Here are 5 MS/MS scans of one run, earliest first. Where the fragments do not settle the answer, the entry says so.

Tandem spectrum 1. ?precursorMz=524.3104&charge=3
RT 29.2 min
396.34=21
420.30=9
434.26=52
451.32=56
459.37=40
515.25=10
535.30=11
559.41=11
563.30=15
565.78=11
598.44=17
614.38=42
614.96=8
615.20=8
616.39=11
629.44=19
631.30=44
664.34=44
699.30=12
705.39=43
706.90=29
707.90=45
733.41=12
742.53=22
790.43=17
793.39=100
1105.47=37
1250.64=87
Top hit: no confident match
Precursor neutral mass: 1569.909 Da

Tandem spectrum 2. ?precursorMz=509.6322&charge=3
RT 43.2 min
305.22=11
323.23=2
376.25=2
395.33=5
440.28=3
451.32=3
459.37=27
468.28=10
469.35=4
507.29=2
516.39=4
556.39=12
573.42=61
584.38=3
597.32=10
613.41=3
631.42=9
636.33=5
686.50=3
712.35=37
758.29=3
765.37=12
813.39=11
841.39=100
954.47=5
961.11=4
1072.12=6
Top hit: none found
Precursor neutral mass: 1525.875 Da

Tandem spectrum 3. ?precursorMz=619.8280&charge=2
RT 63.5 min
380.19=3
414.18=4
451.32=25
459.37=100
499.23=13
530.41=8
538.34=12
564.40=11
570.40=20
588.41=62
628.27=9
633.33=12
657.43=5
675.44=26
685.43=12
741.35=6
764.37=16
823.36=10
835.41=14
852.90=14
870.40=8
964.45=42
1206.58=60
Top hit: no reliable match
Precursor neutral mass: 1237.641 Da

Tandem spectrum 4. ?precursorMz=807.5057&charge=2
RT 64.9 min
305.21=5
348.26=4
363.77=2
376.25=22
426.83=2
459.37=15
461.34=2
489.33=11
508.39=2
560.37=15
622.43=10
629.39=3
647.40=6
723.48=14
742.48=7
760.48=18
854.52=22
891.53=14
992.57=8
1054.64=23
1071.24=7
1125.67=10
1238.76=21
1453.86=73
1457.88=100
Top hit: [TMTpro]-ALANVPRHK[TMTpro]
Certainty: 40%
Precursor neutral mass: 1612.997 Da
Fragment ions:
tag ion 305.21
a1 348.26
b1 376.25
a2 461.34
b2 489.33
b3 560.37
y6 1054.64
y7 1125.67
y8 1238.76

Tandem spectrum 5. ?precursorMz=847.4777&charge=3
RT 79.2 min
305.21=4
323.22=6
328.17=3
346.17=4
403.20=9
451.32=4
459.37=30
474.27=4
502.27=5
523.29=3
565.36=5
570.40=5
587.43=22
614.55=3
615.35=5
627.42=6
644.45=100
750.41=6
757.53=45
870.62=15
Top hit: unknown
Precursor neutral mass: 2539.411 Da

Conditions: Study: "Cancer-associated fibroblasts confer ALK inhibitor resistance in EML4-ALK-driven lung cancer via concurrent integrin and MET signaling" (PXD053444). Origin (species): Homo sapiens. The sample: run type: fraction series; extract: whole proteome (no phospho-enrichment); tmt channels: vehicle (DMSO) or ALK inhibitor (AL1), monoculture or coculture with fibroblasts, 4 replicates each; fraction: 08. The digest was prepared with trypsin. Data were collected on Q Exactive.